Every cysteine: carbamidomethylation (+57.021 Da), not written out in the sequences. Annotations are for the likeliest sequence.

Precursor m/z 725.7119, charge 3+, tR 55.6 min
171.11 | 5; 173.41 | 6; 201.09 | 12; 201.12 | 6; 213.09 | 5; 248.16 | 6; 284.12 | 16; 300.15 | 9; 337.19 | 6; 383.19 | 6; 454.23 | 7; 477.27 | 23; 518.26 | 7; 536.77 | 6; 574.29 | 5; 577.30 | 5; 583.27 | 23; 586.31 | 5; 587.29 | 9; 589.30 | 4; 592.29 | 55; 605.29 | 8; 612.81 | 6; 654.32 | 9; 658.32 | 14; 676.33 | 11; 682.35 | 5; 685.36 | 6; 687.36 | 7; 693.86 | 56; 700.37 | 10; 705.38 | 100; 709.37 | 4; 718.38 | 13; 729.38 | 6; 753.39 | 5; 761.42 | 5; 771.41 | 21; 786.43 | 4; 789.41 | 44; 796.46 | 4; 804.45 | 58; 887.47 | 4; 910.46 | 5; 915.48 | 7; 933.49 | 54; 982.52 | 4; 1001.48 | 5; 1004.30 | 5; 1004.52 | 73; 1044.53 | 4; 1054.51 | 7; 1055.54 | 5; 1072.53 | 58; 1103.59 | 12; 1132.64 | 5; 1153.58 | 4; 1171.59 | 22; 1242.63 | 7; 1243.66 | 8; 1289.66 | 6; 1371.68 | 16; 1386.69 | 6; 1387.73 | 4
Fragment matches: y2 +TK = 248.16 | y4 +TQ = 477.27 | y5 +D = 592.29 | y6 +I = 705.38 | y7 +V = 804.45 | y8 +E = 933.49 | y9 +A = 1004.52 | y10 +V = 1103.59 | y12 +N(deam)A = 1289.66 | y13²⁺ +P = 693.86 | y14²⁺ +A = 729.38 | b2 +LS = 201.12 | b5 +GPY = 518.26 | b6 +S = 605.29 | b7 +L = 718.38 | b8 +A = 789.41 | b10 +PN(deam) = 1001.48 | b11 +A = 1072.53 | b12 +V = 1171.59 | b13 +A = 1242.63 | b14 +E = 1371.68 | y5-H2O = 574.29 | y6-H2O = 687.36 | y7-H2O = 786.43 | y8-H2O = 915.48 | b4-H2O = 337.19 | b6-H2O = 587.29 | b7-H2O = 700.37 | b8-H2O = 771.41 | b11-H2O = 1054.51 | b12-H2O = 1153.58 | a6 = 577.30 | a8 = 761.42 | a11 = 1044.53 | internal AV = 171.11 | internal AE = 201.09 | internal PN(deam) = 213.09 | internal APN(deam) = 284.12 | internal VAE = 300.15 | internal PN(deam)AV = 383.19 | internal PN(deam)AVA = 454.23 | internal PN(deam)AVAE = 583.27
Call: LSGPYSLAPN(deam)AVAEVIDTQTK
Confidence: 98%
Also possible: none
Chemical formula: C96H155N23O34 | Precursor mass error: +1.5 ppm | Explained intensity: 86% | Bonds covered: 15 of 20 | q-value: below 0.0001 | Organism: Ferrimicrobium acidiphilum | Order not shown by the fragments: L1-S2, G3-Y5, T18-Q19, T20-K21

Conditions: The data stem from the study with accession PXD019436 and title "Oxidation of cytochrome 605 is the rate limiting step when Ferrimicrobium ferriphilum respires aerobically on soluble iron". The analysed material came from Ferrimicrobium acidiphilum DSM 19497. Conditions of this sample: strain: DSM 19497; material: cells. Digested with trypsin. For these measurements the instrument was Orbitrap Fusion and fragmentation was done by HCD.